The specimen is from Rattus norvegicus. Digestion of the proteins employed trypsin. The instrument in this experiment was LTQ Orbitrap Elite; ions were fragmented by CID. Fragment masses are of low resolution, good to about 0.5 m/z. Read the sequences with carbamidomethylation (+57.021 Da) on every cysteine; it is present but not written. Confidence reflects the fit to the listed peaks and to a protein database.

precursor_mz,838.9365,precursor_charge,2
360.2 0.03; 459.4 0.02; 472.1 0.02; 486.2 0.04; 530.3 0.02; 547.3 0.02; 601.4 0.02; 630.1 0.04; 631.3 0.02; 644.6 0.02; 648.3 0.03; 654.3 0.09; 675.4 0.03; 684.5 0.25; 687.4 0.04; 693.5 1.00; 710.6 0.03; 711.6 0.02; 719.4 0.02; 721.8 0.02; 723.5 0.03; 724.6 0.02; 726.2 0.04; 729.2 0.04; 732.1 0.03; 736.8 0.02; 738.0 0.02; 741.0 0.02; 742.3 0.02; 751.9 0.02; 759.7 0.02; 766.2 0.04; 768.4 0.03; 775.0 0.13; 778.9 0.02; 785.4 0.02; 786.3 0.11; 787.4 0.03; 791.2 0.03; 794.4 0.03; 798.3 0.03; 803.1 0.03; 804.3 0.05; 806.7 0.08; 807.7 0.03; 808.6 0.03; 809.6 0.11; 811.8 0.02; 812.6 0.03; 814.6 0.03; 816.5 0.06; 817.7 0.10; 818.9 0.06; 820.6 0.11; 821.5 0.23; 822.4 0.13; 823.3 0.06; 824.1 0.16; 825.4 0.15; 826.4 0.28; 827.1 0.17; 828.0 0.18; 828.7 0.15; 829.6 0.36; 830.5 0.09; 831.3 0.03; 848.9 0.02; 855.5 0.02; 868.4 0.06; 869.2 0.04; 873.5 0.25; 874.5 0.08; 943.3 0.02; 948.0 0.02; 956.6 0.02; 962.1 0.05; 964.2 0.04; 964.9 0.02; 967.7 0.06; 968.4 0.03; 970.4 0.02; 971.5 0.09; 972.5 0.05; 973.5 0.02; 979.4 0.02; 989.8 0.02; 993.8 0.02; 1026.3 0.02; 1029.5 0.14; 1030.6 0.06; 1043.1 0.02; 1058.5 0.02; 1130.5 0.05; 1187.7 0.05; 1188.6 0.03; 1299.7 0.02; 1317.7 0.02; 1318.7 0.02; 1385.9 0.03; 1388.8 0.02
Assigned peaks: 693.5 [y(16)++] | 829.6 [parent-H2O++] | 684.5 [y(16)-H2O++] | 873.5 [y(10)] | 1029.5 [y(12)] | 775.0 [y(17)++] | 786.3 [b(9)-H2O] | 874.5 [y(10) M+1] | 1030.6 [y(12) M+1] | 816.5 [y(9)] | 804.3 [b(9)] | 1187.7 [y(14)] | 687.4 [b(8)-H2O] | 360.2 [y(4)] | 1385.9 [y(16)] | 1188.6 [y(14) M+1] | 787.4 [b(9)-H2O M+1] | 648.3 [b(7)] | 547.3 [b(6)] | 459.4 [y(5)] | 855.5 [y(10)-H2O] | 1299.7 [b(15)-H2O] | 1317.7 [b(15)] | 530.3 [y(6)] | 1318.7 [b(15) M+1] | 601.4 [y(7)] | 1388.8 [b(16)]
Interpretation: AGYPTGTGVGSQAAVAAAK
Assignment confidence: firm, 99%
Theoretical neutral mass: 1675.8529 Da
Precursor error: +3.3 ppm
Explained intensity: 44%
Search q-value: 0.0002
Source protein: Elastin (Eln, Q99372)
Protein positions: 291-309
Taxon: Rattus norvegicus